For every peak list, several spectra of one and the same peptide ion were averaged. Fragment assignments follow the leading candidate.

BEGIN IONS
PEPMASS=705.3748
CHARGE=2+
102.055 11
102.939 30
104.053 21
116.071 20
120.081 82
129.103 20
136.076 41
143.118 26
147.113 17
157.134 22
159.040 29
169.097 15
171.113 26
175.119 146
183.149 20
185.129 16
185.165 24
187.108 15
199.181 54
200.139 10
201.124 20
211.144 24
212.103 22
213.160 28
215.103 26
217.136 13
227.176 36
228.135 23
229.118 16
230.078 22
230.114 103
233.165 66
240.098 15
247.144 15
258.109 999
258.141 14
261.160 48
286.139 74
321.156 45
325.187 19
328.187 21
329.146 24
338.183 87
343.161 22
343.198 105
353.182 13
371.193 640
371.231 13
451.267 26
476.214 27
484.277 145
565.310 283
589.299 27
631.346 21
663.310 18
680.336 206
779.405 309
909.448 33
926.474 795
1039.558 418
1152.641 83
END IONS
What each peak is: {"120.081": "imm(F)", "136.076": "imm(Y)", "159.040": "b1+", "175.119": "y1+", "185.165": "int. VL-CO", "187.108": "int. VD-CO", "199.181": "int. LL-CO", "200.139": "int. NI-CO", "213.160": "int. VL", "215.103": "int. VD", "227.176": "int. LL", "228.135": "int. NI", "230.078": "int. DN", "230.114": "a2+", "233.165": "int. LF-CO", "240.098": "b2-H2O+", "247.144": "int. FV", "258.109": "b2+", "261.160": "int. LF", "321.156": "y2-NH3+", "329.146": "int. VDN", "338.183": "y2+", "343.161": "int. DNI", "343.198": "a3+", "353.182": "b3-H2O+", "371.193": "b3+", "451.267": "y3+", "476.214": "int. FVDN", "484.277": "b4+", "565.310": "y4+", "631.346": "b5+", "663.310": "y5-NH3+", "680.336": "y5+", "779.405": "y6+", "909.448": "y7-NH3+", "926.474": "y7+", "1039.558": "y8+", "1152.641": "y9+"}
Top hit: [+43.0058]-DVLLFVDNIYR [very strong]
Formula: C65H100N16O19; Protein's organism: Escherichia coli; Order not shown by the fragments: none

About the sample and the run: Taxonomy: Escherichia coli. Which fragmentation method? HCD.